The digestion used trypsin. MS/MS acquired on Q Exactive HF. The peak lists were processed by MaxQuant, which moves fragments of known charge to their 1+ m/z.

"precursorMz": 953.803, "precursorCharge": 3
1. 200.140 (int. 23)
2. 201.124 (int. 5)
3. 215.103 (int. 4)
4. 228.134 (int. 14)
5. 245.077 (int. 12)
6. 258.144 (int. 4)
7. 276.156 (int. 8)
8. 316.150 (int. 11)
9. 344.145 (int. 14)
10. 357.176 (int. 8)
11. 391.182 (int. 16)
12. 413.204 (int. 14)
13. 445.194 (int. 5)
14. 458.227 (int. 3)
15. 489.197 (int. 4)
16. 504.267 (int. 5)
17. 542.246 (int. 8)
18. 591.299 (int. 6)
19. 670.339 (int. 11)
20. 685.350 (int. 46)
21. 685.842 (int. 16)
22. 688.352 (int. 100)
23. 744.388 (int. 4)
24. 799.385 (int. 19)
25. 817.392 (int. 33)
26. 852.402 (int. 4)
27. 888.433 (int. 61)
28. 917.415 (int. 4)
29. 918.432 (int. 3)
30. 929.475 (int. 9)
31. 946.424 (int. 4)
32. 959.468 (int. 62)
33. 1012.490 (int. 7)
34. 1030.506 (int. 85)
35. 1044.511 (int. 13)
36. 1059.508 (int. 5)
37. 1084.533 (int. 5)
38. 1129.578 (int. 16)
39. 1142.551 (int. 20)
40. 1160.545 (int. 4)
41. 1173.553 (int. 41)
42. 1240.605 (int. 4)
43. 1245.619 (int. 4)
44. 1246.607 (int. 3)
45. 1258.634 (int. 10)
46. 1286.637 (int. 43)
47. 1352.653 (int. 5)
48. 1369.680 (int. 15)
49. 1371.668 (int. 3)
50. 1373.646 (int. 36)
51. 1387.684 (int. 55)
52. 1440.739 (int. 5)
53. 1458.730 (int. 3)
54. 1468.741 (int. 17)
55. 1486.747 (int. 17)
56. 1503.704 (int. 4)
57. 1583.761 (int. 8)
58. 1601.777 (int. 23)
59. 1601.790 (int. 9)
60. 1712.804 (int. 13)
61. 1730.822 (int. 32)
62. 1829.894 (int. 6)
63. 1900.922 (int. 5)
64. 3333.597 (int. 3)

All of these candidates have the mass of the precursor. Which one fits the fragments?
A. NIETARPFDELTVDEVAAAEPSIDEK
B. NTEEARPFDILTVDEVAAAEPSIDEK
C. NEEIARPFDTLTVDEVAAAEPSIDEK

A fits best. Matching b and y ions: 24 for A, 20 for B and 21 for C.

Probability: 99%
Ion assignments:
m/z 200.140: a2
m/z 201.124: internal TV
m/z 215.103: internal VD
m/z 228.134: b2
m/z 245.077: internal DE
m/z 258.144: y2-18
m/z 276.156: y2
m/z 316.150: internal TVD
m/z 344.145: internal VDE
m/z 357.176: b3
m/z 391.182: y3
m/z 413.204: internal PSID
m/z 445.194: internal TVDE
m/z 458.227: b4
m/z 489.197: internal PFDE
m/z 504.267: y4
m/z 542.246: internal PSIDE
m/z 591.299: y5
m/z 670.339: y6-18
m/z 688.352: y6
m/z 799.385: y7-18
m/z 817.392: y7
m/z 888.433: y8
m/z 929.475: b8
m/z 959.468: y9
m/z 1012.490: y10-18
m/z 1030.506: y10
m/z 1044.511: b9
m/z 1129.578: y11
m/z 1173.553: b10
m/z 1240.605: y12-18
m/z 1286.637: b11
m/z 1369.680: b12-18
m/z 1373.646: y13
m/z 1387.684: b12
m/z 1468.741: b13-18
m/z 1486.747: b13
m/z 1583.761: b14-18
m/z 1601.777: b14
m/z 1712.804: b15-18
m/z 1730.822: b15
m/z 1829.894: b16
m/z 1900.922: b17